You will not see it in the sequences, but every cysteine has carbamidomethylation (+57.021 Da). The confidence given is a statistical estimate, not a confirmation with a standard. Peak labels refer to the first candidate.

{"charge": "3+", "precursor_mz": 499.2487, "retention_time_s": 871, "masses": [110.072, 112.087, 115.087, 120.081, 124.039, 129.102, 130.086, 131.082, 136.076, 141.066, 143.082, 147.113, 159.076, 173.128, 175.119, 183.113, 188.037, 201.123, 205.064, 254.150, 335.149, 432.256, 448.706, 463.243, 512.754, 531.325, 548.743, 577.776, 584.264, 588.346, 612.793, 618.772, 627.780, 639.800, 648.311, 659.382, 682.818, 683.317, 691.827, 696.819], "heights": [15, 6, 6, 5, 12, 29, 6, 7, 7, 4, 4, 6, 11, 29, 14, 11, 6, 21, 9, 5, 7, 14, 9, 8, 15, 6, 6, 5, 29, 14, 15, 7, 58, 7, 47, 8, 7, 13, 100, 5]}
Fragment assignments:
147.113 y1
463.243 y3
512.754 y7 2+
612.793 y9 2+
648.311 y10 2+
691.827 y11 2+
201.123 b2
129.102 y1-H2O
130.086 y1-NH3
639.800 y10-NH3 2+
682.818 y11-H2O 2+
683.317 y11-NH3 2+
183.113 b2-H2O
254.150 b3-H2O
173.128 a2
115.087 AA-CO internal
131.082 SA-CO internal
141.066 SA-H2O internal
143.082 AA internal
159.076 SA internal
112.087 imm(R-NH3)
120.081 imm(F)
Proposed sequence: ISAAEFREECRK [very high, 99%]
Modified residues: only the fixed ones
Formula: C62H102N20O21S
Calculated mass: 1494.7249 Da
Explained intensity: 61%
Protein match: Isoleucine--tRNA ligase (ileS, B6EMY6)
Location: 117-128
Precursor neutral mass: 1494.724 Da
Residues whose order the peaks leave open: A4-E5, F6-E9, C10-R11
Looks chimeric with: GM[+15.9949]IKDQM[+15.9949]AGVTGVR (3+), giving y1 175.119, b2 205.064, y4 432.256, y5 531.325, y6 588.346, y7 659.382

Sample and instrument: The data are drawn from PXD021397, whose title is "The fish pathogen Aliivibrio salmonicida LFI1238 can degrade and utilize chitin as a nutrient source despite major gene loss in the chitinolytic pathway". Organism: Aliivibrio salmonicida LFI1238. Recorded for this sample: strain: LFI1238; medium: minimal medium with 1% beta-chitin as sole carbon source; time: mid-exponential phase. Protein cleavage by trypsin. Precursors were fragmented using HCD; instrument: Q Exactive.